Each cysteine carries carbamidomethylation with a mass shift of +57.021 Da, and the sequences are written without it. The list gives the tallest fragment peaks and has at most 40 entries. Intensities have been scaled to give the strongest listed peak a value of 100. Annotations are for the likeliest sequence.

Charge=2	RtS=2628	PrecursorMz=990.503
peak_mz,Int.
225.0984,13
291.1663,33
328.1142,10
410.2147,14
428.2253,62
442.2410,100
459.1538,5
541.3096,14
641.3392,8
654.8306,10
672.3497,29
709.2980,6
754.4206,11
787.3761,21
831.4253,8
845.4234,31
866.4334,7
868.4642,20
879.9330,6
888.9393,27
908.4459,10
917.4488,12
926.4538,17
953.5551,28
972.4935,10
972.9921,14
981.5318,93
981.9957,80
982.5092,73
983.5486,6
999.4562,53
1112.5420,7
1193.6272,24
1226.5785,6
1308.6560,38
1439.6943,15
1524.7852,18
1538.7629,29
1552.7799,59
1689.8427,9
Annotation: HS internal at 225.0984; y3 at 291.1663; PDD internal at 328.1142; y4-H2O at 410.2147; y4 at 428.2253; b4 at 442.2410; PDDM internal at 459.1538; y5 at 541.3096; b7 at 641.3392; b13++ at 654.8306; y6 at 672.3497; PDDMLH internal at 709.2980; b8 at 754.4206; y7 at 787.3761; b16++ at 845.4234; b9 at 868.4642; b17-H2O++ at 879.9330; b17++ at 888.9393; b18-H2O++ at 908.4459; b18++ at 917.4488; prec-NH3++ at 981.9957; prec-NH3++ isotope at 982.5092; y9 at 999.4562; y10 at 1112.5420; b12 at 1193.6272; y11 at 1226.5785; b13 at 1308.6560; b14 at 1439.6943; a15 at 1524.7852; y15 at 1538.7629; b15 at 1552.7799; b16 at 1689.8427
Hits:
- RGIDGAALNIPDDMLHSGK (99%)
Molecular formula: C83H138N26O28S
From protein: Nucleotide-binding protein plu3881 (plu3881, Q7N0K1)
Order taken from the database: R1-D4, G5-A7, P11-D12

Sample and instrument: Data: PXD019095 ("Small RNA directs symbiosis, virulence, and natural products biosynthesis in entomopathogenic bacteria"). The sample is from Photorhabdus laumondii. The digesting enzyme was trypsin. Recorded on Q Exactive.